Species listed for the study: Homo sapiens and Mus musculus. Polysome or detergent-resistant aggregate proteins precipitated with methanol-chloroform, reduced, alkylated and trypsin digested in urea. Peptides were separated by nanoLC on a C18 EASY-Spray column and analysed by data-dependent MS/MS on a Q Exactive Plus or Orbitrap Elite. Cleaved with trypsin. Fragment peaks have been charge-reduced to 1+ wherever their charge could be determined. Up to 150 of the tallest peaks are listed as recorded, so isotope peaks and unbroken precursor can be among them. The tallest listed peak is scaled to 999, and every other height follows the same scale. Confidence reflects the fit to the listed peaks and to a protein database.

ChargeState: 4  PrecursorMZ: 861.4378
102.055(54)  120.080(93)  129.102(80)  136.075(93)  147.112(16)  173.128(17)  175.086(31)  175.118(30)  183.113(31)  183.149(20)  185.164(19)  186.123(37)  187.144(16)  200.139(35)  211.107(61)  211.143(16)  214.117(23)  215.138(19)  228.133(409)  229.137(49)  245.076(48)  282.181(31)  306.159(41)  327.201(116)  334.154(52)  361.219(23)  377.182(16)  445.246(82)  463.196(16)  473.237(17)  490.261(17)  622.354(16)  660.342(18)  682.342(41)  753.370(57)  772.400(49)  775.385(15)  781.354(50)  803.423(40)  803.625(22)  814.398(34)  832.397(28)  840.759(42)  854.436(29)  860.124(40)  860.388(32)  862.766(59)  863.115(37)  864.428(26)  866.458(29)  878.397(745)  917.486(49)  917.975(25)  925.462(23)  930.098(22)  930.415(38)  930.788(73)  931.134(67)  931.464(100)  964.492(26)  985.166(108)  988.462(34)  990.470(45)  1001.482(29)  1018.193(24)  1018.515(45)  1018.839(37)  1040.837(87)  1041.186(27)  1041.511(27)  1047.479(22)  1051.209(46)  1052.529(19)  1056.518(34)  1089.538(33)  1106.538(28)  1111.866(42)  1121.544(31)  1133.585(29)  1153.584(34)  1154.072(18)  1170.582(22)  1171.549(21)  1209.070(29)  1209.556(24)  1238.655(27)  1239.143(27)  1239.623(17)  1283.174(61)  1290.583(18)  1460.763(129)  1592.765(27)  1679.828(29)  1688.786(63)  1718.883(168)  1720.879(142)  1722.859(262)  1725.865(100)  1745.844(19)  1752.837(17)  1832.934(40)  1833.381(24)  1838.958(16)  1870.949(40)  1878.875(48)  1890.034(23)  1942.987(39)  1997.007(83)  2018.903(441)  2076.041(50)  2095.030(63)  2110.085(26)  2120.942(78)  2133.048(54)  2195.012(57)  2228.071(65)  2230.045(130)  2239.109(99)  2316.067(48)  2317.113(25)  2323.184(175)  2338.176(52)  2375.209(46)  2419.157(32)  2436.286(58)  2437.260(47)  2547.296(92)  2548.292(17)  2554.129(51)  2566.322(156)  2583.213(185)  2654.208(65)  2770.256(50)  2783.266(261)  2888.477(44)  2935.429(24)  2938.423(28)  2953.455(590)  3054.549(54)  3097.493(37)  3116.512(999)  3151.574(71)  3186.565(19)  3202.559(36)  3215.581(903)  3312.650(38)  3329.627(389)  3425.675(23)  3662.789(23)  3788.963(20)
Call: INVYYNEATGGKYVPRAVLVDLEPGTM[+15.9949]DSVR, 90%
PTMs: oxidation on M27; Elemental formula: C152H240N40O49S; Error: -0.5 ppm; Share of listed intensity explained: 49%; Cleavages seen: 16 of 30; From protein: Tubulin beta-4B chain (TUBB4B, P68371); Protein positions: 47-77; Order taken from the database: N6-E7, G10-K12, Y13-V14, P15-D21, G25-D28, S29-V30
Marked peaks: 102.055 [imm(E)]; 136.075 [imm(Y)]; 175.118 [y1]; 186.123 [GK internal]; 200.139 [a2]; 211.107 [b2-NH3]; 214.117 [NV internal]; 228.133 [b2]; 229.137 [b2 M+1]; 327.201 [b3]; 361.219 [y3]; 377.182 [NVY internal]; 473.237 [b4-NH3]; 490.261 [b4]; 781.354 [y7]; 814.398 [y8-CH4SO]; 878.397 [y8]; 930.788 [y26³⁺]; 985.166 [y27³⁺]; 1153.584 [b21-NH3²⁺]; 1171.549 [y11-CH4SO]; 1238.655 [y23²⁺]; 1283.174 [b23²⁺]; 1870.949 [y17]; 2133.048 [y19]; 2323.184 [b21]; 2375.209 [y22]; 2436.286 [b22]; 2547.296 [y24]; 2548.292 [y24 M+1]; 2935.429 [y27-H2O]; 2953.455 [y27]; 3116.512 [y28]; 3151.574 [b29-H2O]; 3215.581 [y29]; 3312.650 [y30-NH3]; 3329.627 [y30]